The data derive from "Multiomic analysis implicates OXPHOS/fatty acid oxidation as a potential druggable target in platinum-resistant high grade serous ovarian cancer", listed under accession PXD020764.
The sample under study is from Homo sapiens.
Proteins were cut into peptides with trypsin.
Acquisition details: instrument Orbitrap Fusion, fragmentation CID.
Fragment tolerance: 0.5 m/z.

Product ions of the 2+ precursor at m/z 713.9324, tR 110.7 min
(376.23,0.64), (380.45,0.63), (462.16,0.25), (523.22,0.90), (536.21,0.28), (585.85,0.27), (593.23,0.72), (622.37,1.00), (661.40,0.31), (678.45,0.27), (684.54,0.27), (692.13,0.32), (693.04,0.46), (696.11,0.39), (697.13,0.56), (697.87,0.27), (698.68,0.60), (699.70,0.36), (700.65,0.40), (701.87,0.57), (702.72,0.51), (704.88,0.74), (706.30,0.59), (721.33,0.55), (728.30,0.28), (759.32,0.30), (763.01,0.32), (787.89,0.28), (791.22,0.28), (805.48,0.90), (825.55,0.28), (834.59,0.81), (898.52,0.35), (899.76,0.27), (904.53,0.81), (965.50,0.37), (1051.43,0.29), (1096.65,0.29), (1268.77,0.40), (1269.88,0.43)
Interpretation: (tmt)-TMMLVVFK(tmt) [0.99]
Modifications: a TMT 6/10/11-plex tag on the N-terminus and a TMT 6/10/11-plex tag on K8; Formula: C61[13C]8H117N11[15N]2O14S2; Monoisotopic mass: 1425.8493 Da; Error: +0.6 ppm; Measured neutral mass: 1425.850 Da; Residues whose order the peaks leave open: none
Ion assignments: y1 (376.23), y2 (523.22), y3 (622.37), y4 (721.33), y5 (834.59), y6 (965.50), y7 (1096.65), b2 (462.16), b3 (593.23), b4 (706.30), b5 (805.48), b6 (904.53), b7 (1051.43), p-H2O 2+ (704.88)